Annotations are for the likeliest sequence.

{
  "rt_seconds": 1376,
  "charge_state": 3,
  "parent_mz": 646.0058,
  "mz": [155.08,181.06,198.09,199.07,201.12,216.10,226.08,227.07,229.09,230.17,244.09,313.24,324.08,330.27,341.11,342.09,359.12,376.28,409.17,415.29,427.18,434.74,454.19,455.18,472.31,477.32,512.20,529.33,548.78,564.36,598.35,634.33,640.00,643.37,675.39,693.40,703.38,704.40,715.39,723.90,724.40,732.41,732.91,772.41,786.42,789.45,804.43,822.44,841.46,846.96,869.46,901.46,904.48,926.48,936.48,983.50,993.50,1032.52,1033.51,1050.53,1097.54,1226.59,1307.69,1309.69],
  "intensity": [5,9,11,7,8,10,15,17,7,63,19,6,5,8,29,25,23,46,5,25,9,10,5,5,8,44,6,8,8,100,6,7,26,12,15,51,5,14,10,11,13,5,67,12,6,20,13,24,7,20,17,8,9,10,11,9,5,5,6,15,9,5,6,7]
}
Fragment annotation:
| m/z | ion |
|---|---|
| 216.10 | a2 |
| 226.08 | b2-H2O |
| 227.07 | b2-NH3 |
| 229.09 | internal GGN |
| 230.17 | intact tag |
| 244.09 | b2 |
| 341.11 | b3-H2O |
| 342.09 | b3-NH3 |
| 359.12 | b3 |
| 376.28 | y1 |
| 415.29 | internal GK[+229.1629] |
| 434.74 | b6-H2O²⁺ |
| 454.19 | b4-H2O |
| 455.18 | b4-NH3 |
| 472.31 | internal GK[+229.1629]G |
| 477.32 | y2 |
| 512.20 | b5-NH3 |
| 529.33 | internal GK[+229.1629]GG |
| 548.78 | b9-H2O²⁺ |
| 564.36 | y3 |
| 640.00 | precursor-H2O³⁺ |
| 675.39 | y4-H2O |
| 693.40 | y4 |
| 704.40 | y9²⁺ |
| 723.90 | y10-H2O²⁺ |
| 724.40 | y10-NH3²⁺ |
| 732.91 | y10²⁺ |
| 789.45 | y11²⁺ |
| 804.43 | y5-H2O |
| 822.44 | y5 |
| 846.96 | y12²⁺ |
| 869.46 | b6-NH3 |
| 904.48 | y13²⁺ |
| 926.48 | b7-NH3 |
| 936.48 | y6 |
| 983.50 | b8-NH3 |
| 993.50 | y7 |
| 1032.52 | y8-H2O |
| 1033.51 | y8-NH3 |
| 1050.53 | y8 |
| 1097.54 | b9-NH3 |
| 1226.59 | b10-NH3 |
Match: QDDLGK[+229.1629]GGNEESTK[+229.1629], 0.99
Monoisotopic mass: 1934.9951 Da | Precursor mass error: +0.2 ppm | Backbone bonds with an ion: 13 of 13 | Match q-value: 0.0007 | Precursor neutral mass: 1934.996 Da

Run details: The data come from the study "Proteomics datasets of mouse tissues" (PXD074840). The biological source of the sample is Mus musculus. Sample conditions: strain: C57BL/6N; sex: male and female mixed in TMT set. The sample was digested using trypsin. Peptides were fragmented with HCD and the spectra were recorded on Orbitrap Exploris 240.